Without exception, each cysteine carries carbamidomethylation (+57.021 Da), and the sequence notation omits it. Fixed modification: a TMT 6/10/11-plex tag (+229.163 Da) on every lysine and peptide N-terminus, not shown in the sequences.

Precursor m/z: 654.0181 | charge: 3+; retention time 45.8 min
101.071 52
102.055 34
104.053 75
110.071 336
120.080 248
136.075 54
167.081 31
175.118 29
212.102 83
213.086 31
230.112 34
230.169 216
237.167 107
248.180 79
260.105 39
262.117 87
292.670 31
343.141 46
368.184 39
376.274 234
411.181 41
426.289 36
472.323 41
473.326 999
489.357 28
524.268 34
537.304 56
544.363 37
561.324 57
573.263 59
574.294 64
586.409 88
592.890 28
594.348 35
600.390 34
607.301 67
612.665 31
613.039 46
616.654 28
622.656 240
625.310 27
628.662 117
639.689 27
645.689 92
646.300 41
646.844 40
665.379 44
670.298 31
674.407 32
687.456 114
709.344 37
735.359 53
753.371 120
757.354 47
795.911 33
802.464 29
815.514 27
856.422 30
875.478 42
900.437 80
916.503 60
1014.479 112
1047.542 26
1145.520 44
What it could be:
* T(ph)LTQFNMQTLPK (confidence 0.99)
Elemental formula: C79[13C]8H145N18[15N]2O26PS; Monoisotopic mass: 1959.0306 Da; Error: +0.9 ppm; Intensity explained: 60%; Bond coverage: 11 of 11; Protein match: Eukaryotic translation initiation factor 3 subunit D (eif3d, Q6TH15); Taxon: Danio rerio; Precursor neutral mass: 1959.032 Da; Residues the ladder does not order: none
Identified fragments: 101.07 imm. Q, 104.05 imm. M, 120.08 imm. F, 212.10 internal TQ-H2O, 230.11 internal TQ, 230.17 cleaved tag, 237.17 y2^2, 260.11 internal MQ, 262.12 internal FN, 376.27 y1, 411.18 b1, 426.29 b2-H3PO4, 473.33 y2, 524.27 b2, 586.41 y3, 607.30 b3-H2O, 625.31 b3, 687.46 y4, 735.36 b4-H2O, 753.37 b4, 802.46 b5-H3PO4, 815.51 y5, 900.44 b5, 916.50 b6-H3PO4, 1014.48 b6, 1047.54 b7-H3PO4, 1145.52 b7

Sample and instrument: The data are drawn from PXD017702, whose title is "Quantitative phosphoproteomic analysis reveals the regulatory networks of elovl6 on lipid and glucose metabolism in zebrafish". Species sampled: Danio rerio. Recorded for this sample: material: liver; extract: IMAC phosphopeptide enrichment; tmt mix: wild type and elovl6 knockout livers. Proteolysis: trypsin. Acquisition: HCD on Q Exactive Plus.